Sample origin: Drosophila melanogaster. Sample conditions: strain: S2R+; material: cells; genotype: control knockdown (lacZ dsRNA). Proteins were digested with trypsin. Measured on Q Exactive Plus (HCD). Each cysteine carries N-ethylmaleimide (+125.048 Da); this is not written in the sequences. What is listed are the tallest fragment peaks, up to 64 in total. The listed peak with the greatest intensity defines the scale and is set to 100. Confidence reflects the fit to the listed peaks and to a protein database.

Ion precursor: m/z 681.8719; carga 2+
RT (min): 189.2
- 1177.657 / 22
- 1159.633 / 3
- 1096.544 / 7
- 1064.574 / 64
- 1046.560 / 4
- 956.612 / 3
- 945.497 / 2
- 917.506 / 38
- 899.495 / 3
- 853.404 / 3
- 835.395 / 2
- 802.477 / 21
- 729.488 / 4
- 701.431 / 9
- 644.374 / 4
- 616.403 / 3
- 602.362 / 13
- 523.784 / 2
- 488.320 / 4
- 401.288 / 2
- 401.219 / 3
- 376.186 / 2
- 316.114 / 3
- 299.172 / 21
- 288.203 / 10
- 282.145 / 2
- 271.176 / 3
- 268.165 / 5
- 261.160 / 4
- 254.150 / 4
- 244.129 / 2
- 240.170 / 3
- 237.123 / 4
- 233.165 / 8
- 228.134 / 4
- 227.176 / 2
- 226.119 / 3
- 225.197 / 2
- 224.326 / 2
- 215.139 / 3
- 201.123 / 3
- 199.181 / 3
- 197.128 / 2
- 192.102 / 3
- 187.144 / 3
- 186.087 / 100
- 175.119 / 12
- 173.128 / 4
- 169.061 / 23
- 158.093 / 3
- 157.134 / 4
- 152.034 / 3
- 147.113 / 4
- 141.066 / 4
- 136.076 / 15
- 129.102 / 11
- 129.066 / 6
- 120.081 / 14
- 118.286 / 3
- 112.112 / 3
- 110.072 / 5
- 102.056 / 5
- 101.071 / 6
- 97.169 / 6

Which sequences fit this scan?
GQIFDTVNSLLR
P(correct): 99%

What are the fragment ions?
Q immonium at 101.071, F immonium at 120.081, a2 at 158.093, b2-NH3 at 169.061, int TV-CO at 173.128, y1 at 175.119, b2 at 186.087, int LL-CO at 199.181, int TV at 201.123, int LL at 227.176, int IF-CO at 233.165, int IF at 261.160, a3 at 271.176, b3-NH3 at 282.145, y2 at 288.203, b3 at 299.172, int IFD at 376.186, y3 at 401.288, y4 at 488.320, y9-H2O^2+ at 523.784, y5 at 602.362, y6 at 701.431, y7 at 802.477, y8-H2O at 899.495, y8 at 917.506, y9-H2O at 1046.560, y9 at 1064.574, y10 at 1177.657

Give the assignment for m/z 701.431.
Peak m/z 701.431 -> y6: the last 6 residues (VNSLLR), charge 1+.

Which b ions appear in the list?
b2 and b3.